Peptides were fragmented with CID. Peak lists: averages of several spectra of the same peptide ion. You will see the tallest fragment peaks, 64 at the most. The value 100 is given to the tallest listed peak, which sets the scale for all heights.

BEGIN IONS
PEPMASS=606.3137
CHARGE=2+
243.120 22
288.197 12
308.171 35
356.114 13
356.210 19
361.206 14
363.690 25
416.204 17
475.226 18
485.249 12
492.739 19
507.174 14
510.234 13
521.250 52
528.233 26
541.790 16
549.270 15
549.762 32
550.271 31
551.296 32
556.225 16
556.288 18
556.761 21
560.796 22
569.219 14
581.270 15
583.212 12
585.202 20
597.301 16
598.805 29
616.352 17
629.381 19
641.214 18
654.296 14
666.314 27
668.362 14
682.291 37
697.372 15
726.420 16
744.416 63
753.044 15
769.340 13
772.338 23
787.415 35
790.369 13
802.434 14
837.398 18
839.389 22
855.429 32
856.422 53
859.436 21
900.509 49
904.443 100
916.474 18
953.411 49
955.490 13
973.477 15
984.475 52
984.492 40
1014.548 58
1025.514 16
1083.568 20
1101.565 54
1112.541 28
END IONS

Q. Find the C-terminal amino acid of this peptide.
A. R = arginine.

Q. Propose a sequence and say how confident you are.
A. LGHC(+57.02)DVELLR
Confidence: near certain

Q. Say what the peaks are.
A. y2+ (288.197), b3+ (308.171), internal ELL (356.210), b9-H2O++ (510.234), y8++ (521.250), y9++ (549.762), y9++ M+1 (550.271), b5+ (583.212), parent-H2O++ (597.301), y5+ (629.381), a6+ (654.296), b6+ (682.291), y6-H2O+ (726.420), y6+ (744.416), y7+ (904.443)

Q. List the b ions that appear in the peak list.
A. b3, b5 and b6.

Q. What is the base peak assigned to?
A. m/z 904.443 corresponds to y7+, i.e. the last 7 residues (CDVELLR), charge 1+.

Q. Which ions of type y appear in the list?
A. y2, y5, y6, y7, y8 and y9.